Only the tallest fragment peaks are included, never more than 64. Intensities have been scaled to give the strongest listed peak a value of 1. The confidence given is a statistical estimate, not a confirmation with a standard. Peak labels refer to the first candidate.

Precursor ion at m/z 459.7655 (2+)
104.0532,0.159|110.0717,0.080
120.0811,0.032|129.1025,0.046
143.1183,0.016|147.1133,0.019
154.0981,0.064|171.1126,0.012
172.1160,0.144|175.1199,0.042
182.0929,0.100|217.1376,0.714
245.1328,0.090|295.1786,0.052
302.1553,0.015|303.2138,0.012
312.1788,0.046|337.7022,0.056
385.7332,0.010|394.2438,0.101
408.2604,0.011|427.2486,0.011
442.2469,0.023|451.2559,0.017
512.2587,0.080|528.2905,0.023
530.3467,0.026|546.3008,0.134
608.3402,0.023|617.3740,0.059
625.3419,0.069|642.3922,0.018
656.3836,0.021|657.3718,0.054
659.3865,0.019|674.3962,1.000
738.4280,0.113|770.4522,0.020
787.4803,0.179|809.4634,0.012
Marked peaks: 674.3962 y6, 217.1376 a2, 787.4803 y7, 104.0532 M immonium, 394.2438 y7++, 245.1328 b2, 617.3740 y5, 337.7022 y6++, 657.3718 y6-NH3, 129.1025 y1-H2O, 530.3467 y4, 656.3836 y6-H2O, 770.4522 y7-NH3, 147.1133 y1, 451.2559 parent-NH3++, 143.1183 internal IG-CO, 302.1553 b3, 303.2138 y2, 171.1126 internal IG, 385.7332 y7-NH3++
Candidates, best first:
1. MIGSNIRK (0.99)
PTMs: none | Monoisotopic mass: 917.5117 Da | Error: +5.2 ppm | Matched intensity: 71% | Backbone bonds with an ion: 6 of 7 | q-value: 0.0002 | Source protein: Iron-containing alcohol dehydrogenase (GFC01_00340, A0A6N7IL94) | Protein positions: 223-230 | Neutral mass: 917.516 Da | Order not shown by the fragments: N5-I6

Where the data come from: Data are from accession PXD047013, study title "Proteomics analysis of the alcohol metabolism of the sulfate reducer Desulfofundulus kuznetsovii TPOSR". The sample analysed here came from Desulfofundulus sp. TPOSR. The sample: strain: TPOSR (DSM 110707); genome: GCF_011393055.1; material: cells; treatment: lactate (20 mM) as electron donor; time: mid-exponential phase. The peptides result from digestion with trypsin. Acquisition details: instrument Orbitrap Exploris 480, fragmentation HCD.